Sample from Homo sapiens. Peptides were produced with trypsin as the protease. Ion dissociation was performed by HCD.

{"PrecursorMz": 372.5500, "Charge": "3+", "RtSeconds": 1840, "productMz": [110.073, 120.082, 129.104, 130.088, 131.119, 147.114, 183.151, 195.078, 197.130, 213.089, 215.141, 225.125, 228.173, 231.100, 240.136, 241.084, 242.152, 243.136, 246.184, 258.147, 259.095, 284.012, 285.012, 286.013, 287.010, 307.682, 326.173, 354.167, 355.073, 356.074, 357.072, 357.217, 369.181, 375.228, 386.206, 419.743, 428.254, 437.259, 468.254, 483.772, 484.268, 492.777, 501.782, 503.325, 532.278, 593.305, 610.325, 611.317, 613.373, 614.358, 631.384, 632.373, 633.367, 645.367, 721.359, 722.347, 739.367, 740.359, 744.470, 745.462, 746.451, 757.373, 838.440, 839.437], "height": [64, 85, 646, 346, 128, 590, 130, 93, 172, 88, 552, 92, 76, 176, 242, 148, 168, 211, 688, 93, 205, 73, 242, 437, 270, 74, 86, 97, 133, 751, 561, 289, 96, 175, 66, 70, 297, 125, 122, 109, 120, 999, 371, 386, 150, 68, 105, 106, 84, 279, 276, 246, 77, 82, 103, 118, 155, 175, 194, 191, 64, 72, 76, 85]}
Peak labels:
y1-H2O: 129.104
y1-NH3: 130.088
y1: 147.114
a2: 215.141
b2-H2O: 225.125
y2-H2O: 228.173
int Q(+0.98)E-CO: 231.100
int KE-H2O: 240.136
int Q(+0.98)E-H2O: 241.084
int IQ: 242.152
b2: 243.136
y2: 246.184
int KE: 258.147
int Q(+0.98)E: 259.095
y5-NH3++: 307.682
b3-H2O: 354.167
y3-H2O: 357.217
y3: 375.228
int QKE: 386.206
y7-H2O++: 428.254
y7++: 437.259
y8-H2O++: 492.777
y8++: 501.782
y4: 503.325
y5-H2O: 613.373
y5-NH3: 614.358
y5: 631.384
y6: 744.470
Hits: {"LQ(+0.98)EIQKEVK": "99%"}
PTMs: deamidation on Q2; Formula: C49H86N12O17; Share of listed intensity explained: 58%; Cleavages seen: 8 of 8; From protein: BAG family molecular chaperone regulator 5 (BAG5, Q9UL15); Precursor neutral mass: 1114.628 Da; Residues the ladder does not order: none